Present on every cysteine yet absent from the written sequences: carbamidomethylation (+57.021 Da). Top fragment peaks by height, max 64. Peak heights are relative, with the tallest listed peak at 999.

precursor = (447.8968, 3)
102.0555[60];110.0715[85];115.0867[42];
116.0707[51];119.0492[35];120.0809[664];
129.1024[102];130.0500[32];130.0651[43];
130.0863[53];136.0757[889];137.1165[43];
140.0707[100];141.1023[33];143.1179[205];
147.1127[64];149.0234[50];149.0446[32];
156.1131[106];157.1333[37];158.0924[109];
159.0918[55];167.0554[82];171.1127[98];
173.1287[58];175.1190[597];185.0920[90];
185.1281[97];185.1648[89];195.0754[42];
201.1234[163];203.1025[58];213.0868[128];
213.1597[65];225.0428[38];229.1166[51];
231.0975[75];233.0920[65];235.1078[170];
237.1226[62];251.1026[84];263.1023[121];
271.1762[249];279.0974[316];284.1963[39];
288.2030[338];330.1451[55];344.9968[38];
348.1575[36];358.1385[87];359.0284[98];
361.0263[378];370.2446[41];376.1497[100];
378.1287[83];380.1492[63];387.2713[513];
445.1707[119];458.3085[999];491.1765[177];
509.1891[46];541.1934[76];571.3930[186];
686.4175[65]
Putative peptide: ETYDFDIAVLR - 99%
Mods: none; Calculated mass: 1340.6612 Da; Error: +5.5 ppm; Intensity explained: 76%; Protein's organism: Homo sapiens; Observed mass: 1340.669 Da
Assigned peaks:
102.0555 → a1
120.0809 → imm. F
136.0757 → imm. Y
143.1179 → AV-CO internal
157.1333 → IA-CO internal
158.0924 → y1-NH3
171.1127 → AV internal
175.1190 → y1
185.1281 → IA internal
185.1648 → VL-CO internal
201.1234 → DI-CO internal
203.1025 → a2
213.0868 → b2-H2O
213.1597 → VL internal
229.1166 → DI internal
231.0975 → b2
235.1078 → DF-CO internal
251.1026 → YD-CO internal
263.1023 → DF internal
271.1762 → y2-NH3
279.0974 → YD internal
284.1963 → IAV internal
288.2030 → y2
370.2446 → y3-NH3
376.1497 → b3-H2O
378.1287 → DFD internal
387.2713 → y3
458.3085 → y4
491.1765 → b4-H2O
509.1891 → b4
541.1934 → YDFD internal
571.3930 → y5
686.4175 → y6

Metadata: The sample derives from Homo sapiens. The sample: material: breast tumour tissue (FFPE) spiked with super-SILAC mix. enzyme=trypsin. The spectra were recorded with HCD fragmentation.